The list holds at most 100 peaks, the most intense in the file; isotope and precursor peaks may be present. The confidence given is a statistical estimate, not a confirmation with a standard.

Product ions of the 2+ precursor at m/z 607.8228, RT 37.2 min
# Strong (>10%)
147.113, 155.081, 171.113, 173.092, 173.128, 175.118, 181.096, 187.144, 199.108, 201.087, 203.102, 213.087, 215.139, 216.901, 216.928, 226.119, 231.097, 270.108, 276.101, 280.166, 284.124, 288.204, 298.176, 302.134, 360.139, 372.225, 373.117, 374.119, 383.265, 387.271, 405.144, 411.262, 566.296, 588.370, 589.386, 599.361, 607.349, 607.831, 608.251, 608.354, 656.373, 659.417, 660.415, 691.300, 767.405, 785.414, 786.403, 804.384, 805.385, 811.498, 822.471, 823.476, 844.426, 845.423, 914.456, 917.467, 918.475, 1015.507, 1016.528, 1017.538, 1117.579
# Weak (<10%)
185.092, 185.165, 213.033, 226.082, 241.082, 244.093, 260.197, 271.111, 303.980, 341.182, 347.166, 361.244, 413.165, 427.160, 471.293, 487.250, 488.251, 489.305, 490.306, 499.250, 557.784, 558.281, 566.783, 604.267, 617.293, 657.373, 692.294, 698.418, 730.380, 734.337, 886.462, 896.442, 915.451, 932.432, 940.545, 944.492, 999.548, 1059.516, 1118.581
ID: PTVIISQEGDR
Confidence: 99%
Runners-up: -
Mods: none
Elemental formula: C51H87N15O19
Theoretical neutral mass: 1213.6303 Da
Error: +0.6 ppm
Intensity explained: 25%
Bonds covered: 8 of 10
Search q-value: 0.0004
Protein: Fatty acid-binding protein, brain (FABP7, Q09139)
Position in protein: 39-49
Species: Bos taurus
Neutral mass: 1213.631 Da
Order not fixed by the main ion series: Q7-E8, G9-D10
Matched peaks: 171.11 a2; 175.12 y1; 181.10 b2-H2O; 199.11 b2; 280.17 b3-H2O; 298.18 b3; 347.17 y3; 383.27 a4; 411.26 b4; 604.27 y5; 691.30 y6; 804.38 y7; 805.39 y7 isotope; 917.47 y8; 918.48 y8 isotope; 1016.53 y9; 1017.54 y9 isotope; 1117.58 y10; 1118.58 y10 isotope

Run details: Sample origin: Bos taurus. The sample: material: hypothalamic arcuate nucleus. Peptides were generated by digestion with trypsin. Instrument: Q Exactive HF; fragmentation: HCD.